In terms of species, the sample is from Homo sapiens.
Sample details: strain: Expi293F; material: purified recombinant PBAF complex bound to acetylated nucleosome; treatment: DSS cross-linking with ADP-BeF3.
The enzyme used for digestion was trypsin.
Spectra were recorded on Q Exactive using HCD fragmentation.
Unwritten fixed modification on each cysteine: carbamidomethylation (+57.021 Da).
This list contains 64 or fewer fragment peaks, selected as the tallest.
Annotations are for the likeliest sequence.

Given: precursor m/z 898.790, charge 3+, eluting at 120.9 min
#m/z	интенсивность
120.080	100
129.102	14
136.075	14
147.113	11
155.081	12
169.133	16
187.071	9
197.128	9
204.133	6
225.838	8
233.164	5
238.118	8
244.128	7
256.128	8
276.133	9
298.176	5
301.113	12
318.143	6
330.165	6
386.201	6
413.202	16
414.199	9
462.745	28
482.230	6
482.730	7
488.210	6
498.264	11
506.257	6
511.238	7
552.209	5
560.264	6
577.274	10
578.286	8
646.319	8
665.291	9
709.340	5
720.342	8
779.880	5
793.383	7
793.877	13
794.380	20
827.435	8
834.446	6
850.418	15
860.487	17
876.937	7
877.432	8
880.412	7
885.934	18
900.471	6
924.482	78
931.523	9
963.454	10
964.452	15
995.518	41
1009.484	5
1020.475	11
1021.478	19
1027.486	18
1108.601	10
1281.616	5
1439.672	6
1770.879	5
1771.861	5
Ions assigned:
y1 +K: 147.113
y7: 827.435
y8 +P: 924.482
y8++: 462.745
y9 +A: 995.518
y9++: 498.264
y10 +I: 1108.601
y15++: 834.446
b2 +KD: 244.128
b6: 646.319
b7 +F: 793.383
b8 +S: 880.412
b9 +F: 1027.486
b13: 1439.672
b13++: 720.342
b14++ +F: 793.877
b15++ +I: 850.418
b16 +A: 1770.879
b16++: 885.934
y1-H2O: 129.102
y8-CH4SO: 860.487
y9-CH4SO: 931.523
b5-NH3: 482.230
b9-H2O: 1009.484
b16-H2O++: 876.937
b16-NH3++: 877.432
internal-PG: 155.081
internal-PV-CO: 169.133
internal-PV: 197.128
internal-PSA-H2O: 238.118
internal-PSA: 256.128
internal-PVT: 298.176
internal-PGY: 318.143
internal-PVTD: 413.202
internal-PGYSM[Oxidation]: 552.209
internal-PGYSM[Oxidation]I: 665.291
immonium F: 120.080
immonium Y: 136.075
b14++ isotope: 794.380
Proposed peptide: KDPSAFFSFPVTDFIAPGYSM[Oxidation]IIK (90%)
Mods: oxidation on M21
Chemical formula: C129H188N26O35S
Calculated mass: 2693.3451 Da
Share of listed intensity explained: 75%
Cleavages seen: 11 of 23
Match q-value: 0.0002